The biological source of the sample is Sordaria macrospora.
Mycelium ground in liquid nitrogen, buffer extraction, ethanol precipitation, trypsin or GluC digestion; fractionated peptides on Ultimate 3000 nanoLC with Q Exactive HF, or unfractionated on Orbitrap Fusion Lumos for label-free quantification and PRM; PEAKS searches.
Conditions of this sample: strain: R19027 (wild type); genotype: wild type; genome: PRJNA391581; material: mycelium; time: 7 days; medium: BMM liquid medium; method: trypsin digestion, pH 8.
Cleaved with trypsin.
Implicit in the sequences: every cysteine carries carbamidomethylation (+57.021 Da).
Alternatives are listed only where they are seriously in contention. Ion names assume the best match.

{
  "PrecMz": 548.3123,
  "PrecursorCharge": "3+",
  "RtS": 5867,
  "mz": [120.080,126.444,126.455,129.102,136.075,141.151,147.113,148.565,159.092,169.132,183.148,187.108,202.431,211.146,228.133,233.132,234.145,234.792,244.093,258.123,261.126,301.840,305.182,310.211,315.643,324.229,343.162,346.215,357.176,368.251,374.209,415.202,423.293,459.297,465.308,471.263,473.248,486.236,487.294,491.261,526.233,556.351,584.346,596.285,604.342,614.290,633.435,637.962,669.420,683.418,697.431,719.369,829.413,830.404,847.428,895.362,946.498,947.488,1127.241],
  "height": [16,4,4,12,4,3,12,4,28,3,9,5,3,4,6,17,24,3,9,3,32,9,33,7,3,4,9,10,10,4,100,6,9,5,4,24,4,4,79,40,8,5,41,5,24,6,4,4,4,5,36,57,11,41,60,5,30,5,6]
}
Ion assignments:
374.209,b_3
487.294,b_4
847.428,y_7
719.369,y_6
830.404,y_7-NH3
584.346,b_5
491.261,y_4
697.431,b_6
305.182,y_3
261.126,b_2
946.498,y_8
159.092,imm. W
234.145,y_2
604.342,y_5
233.132,a_2
129.102,y_1-H2O
147.113,y_1
829.413,y_7-H2O
357.176,int(QDI)
346.215,a_3
244.093,int(QD)
183.148,int(LP-CO)
343.162,int(VQD)
423.293,b_4-CH4SO
310.211,b_3-CH4SO
228.133,int(VQ)
556.351,a_5
459.297,a_4
324.229,int(ILP)
211.146,int(LP)
486.236,int(DIWA)
633.435,b_6-CH4SO
473.248,y_4-H2O
258.123,int(WA)
Possible sequences:
1. M[Oxidation]LILPIVQDIWASK (prob. 0.99)
PTMs: oxidation on M1; Chemical formula: C77H127N17O20S; Theoretical neutral mass: 1641.9164 Da; Mass error: -0.8 ppm; Backbone bonds with an ion: 12 of 13; Source protein: HECT-type E3 ubiquitin transferase (SMACR_06263, A0A8S8ZDN5); Measured neutral mass: 1641.915 Da; Order not shown by the fragments: M1-L2